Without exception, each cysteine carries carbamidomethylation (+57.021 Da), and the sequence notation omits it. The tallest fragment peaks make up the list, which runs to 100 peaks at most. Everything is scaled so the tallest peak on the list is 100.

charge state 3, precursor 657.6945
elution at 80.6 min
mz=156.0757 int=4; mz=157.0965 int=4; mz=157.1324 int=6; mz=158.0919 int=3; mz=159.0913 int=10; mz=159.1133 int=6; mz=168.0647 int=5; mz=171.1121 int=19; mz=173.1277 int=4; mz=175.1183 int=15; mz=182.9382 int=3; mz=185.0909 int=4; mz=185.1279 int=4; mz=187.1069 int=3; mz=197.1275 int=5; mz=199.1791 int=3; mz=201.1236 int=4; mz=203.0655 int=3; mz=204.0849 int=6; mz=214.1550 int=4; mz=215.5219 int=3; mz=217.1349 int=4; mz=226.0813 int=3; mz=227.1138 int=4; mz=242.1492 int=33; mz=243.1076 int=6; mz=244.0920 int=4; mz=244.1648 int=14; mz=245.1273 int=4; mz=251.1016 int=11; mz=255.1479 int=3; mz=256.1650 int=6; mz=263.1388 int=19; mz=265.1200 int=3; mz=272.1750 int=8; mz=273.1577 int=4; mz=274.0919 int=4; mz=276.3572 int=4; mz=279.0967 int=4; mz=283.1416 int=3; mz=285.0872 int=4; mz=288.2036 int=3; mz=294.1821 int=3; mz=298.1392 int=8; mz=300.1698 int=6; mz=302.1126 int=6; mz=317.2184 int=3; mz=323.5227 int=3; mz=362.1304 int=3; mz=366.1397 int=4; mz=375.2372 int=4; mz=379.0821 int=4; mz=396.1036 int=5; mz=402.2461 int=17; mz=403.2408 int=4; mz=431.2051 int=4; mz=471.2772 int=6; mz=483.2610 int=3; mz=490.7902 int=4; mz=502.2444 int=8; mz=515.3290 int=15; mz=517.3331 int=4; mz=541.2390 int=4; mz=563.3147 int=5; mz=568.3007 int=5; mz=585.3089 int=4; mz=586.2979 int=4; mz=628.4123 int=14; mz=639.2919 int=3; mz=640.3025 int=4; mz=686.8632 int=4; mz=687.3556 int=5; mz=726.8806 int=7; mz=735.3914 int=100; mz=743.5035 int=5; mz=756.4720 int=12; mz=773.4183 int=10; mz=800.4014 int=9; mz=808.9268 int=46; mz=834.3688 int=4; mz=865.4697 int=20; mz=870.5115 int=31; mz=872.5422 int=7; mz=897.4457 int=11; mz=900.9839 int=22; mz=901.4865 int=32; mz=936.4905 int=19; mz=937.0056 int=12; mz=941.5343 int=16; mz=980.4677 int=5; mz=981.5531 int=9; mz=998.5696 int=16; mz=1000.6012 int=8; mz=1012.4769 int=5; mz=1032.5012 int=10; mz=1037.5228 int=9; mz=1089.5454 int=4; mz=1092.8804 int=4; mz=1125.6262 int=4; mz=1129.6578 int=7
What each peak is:
m/z 175.1183: y1 +R
m/z 1032.5012: y9
m/z 686.8632: y12++ +ALR
m/z 735.3914: y13++ +P
m/z 808.9268: y14++ +F
m/z 865.4697: y15++ +L
m/z 900.9839: y16++ +A
m/z 171.1121: b2 +VA
m/z 242.1492: b3 +A
m/z 158.0919: y1-NH3
m/z 431.2051: y7-NH3++
m/z 726.8806: y13-NH3++
m/z 800.4014: y14-NH3++
m/z 214.1550: a3
m/z 256.1650: int. AAL
m/z 901.4865: y16++ M+1
What it could be:
1. VAALFPALRPGGFQAHYR: probable, 90%
Precursor mass error: -1.1 ppm; Bond coverage: 7 of 17; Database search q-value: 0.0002; Protein's organism: Homo sapiens; Measured neutral mass: 1970.062 Da
Likely also present: DYTYEELLNR, charge 2, m/z 658.31; its peaks: b2 279.0967, y3 402.2461, y4 515.3290, y6 773.4183, y8 1037.5228

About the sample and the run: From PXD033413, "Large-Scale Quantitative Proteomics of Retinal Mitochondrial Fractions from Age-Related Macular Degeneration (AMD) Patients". Sample organism: Homo sapiens. Sample conditions: material: retinal pigment epithelium, organelle-enriched fraction; clinical group: no AMD (Minnesota Grading System stage 1). Digestion was done with trypsin. Mass spectrometer used: Orbitrap Fusion Lumos.